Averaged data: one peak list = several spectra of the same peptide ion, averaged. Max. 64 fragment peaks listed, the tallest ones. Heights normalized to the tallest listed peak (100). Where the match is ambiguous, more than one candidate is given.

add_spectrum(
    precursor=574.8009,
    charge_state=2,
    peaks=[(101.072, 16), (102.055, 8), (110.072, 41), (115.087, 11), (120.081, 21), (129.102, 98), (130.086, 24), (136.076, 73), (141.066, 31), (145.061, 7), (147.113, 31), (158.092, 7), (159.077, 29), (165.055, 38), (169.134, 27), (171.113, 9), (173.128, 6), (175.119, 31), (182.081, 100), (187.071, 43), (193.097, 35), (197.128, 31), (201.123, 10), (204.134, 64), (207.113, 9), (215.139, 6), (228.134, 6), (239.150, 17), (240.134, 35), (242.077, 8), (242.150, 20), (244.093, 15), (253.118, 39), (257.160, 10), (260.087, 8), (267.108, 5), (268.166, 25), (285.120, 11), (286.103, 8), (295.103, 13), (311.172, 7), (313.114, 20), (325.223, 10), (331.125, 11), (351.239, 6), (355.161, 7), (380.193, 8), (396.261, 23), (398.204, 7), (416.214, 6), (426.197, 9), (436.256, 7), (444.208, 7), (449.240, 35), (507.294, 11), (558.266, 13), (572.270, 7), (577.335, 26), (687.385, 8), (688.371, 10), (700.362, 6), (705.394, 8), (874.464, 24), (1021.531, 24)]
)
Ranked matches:
#1 ADGSLQKPVAY, 0.99
Calculated monoisotopic mass: 1147.5873 Da; Backbone bonds with an ion: 8 of 10; Source protein: Oligopeptidase A (prlC, P27298); Protein's organism: Escherichia coli; Order not fixed by the main ion series: A1-D2, P8-V9
Labelled peaks:
y(1)+ 182.081
y(2)+ 253.118
y(4)+ 449.240
y(5)+ 577.335
y(6)+ 705.394
b(2)+ 187.071
b(3)+ 244.093
b(4)+ 331.125
b(5)+ 444.208
b(6)+ 572.270
b(7)+ 700.362
y(6)-NH3+ 688.371
b(4)-H2O+ 313.114
b(5)-H2O+ 426.197
a(2)+ 159.077
a(5)+ 416.214
int(DGS-H2O) 242.077
int(DGS) 260.087
int(PVA) 268.166
int(KPV) 325.223
int(KPVA) 396.261
Q immonium 101.072
Y immonium 136.076

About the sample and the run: Sample origin: Escherichia coli. The fragments were produced by HCD.